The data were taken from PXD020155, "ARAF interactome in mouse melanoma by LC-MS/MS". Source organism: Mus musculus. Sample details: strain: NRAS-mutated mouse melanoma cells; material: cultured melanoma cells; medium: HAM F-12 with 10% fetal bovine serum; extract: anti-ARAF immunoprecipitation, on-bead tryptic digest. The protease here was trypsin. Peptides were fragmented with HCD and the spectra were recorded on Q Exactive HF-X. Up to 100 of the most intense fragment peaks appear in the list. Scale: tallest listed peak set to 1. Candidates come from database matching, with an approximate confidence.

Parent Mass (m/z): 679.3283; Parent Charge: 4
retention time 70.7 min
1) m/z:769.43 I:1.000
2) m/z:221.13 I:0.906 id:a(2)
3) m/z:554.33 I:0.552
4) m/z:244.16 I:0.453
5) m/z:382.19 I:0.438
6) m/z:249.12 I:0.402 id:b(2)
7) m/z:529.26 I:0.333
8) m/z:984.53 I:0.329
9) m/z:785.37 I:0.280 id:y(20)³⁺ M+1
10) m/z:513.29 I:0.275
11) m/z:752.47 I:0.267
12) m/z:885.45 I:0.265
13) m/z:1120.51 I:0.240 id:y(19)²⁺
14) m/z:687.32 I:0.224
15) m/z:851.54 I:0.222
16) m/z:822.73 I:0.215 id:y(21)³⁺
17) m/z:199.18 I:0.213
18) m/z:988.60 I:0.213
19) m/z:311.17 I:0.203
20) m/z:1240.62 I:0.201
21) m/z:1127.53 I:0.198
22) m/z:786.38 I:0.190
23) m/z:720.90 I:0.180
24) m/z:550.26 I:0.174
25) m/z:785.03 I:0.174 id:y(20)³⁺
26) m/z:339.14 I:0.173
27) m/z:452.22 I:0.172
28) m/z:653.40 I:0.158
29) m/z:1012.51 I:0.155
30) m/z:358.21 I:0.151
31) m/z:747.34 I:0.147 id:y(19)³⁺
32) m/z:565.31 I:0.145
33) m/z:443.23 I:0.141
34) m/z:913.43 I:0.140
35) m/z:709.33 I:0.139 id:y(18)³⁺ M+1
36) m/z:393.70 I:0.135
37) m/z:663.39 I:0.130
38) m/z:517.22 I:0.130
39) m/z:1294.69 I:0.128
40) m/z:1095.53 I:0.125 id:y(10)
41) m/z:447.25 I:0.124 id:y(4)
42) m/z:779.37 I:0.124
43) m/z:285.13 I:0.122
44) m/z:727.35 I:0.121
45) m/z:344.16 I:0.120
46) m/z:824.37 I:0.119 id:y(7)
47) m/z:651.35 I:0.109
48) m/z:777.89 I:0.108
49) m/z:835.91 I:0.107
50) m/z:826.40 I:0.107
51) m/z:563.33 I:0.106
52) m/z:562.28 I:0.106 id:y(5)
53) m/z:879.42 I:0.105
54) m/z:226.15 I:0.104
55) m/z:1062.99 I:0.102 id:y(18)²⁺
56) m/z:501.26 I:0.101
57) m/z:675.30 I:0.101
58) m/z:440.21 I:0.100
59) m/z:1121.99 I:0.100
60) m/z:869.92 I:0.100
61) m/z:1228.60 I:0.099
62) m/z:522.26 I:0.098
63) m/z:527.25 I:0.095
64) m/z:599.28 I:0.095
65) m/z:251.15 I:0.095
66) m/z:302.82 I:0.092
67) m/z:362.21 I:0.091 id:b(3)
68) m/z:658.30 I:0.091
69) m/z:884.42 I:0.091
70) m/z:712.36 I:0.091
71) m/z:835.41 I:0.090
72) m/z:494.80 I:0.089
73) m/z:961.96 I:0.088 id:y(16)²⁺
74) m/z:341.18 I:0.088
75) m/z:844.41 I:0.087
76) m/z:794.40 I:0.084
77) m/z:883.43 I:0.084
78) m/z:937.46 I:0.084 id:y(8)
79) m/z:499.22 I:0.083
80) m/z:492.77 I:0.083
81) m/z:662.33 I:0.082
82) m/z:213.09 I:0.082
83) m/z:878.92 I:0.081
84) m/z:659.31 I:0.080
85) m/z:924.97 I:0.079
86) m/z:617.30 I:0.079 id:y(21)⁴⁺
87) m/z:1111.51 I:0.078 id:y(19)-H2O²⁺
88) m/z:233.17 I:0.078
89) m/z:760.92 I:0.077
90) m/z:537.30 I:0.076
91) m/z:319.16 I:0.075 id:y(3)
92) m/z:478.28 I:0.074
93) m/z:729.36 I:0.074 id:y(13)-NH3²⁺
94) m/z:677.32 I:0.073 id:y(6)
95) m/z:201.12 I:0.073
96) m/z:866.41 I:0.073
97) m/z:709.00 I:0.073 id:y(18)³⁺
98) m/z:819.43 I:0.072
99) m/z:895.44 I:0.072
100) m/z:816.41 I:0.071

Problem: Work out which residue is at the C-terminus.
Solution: K, that is, lysine.

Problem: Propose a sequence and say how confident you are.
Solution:
* TFLLDSDYERLEHGTLFDDKGDK [near certain, 99%]
Probably co-isolated: IMHFPTWVDLKGEDSVPDTVHHVVVPVNPK (5+), giving y(2) at 244.16; y(3) at 358.21; b(3) at 382.19; b(4) at 529.26; y(5) at 554.33; y(6) at 653.40; b(6) at 727.35; y(7) at 752.47; b(7) at 913.43; y(9) at 988.60; b(8) at 1012.51; b(9) at 1127.53; b(10) at 1240.62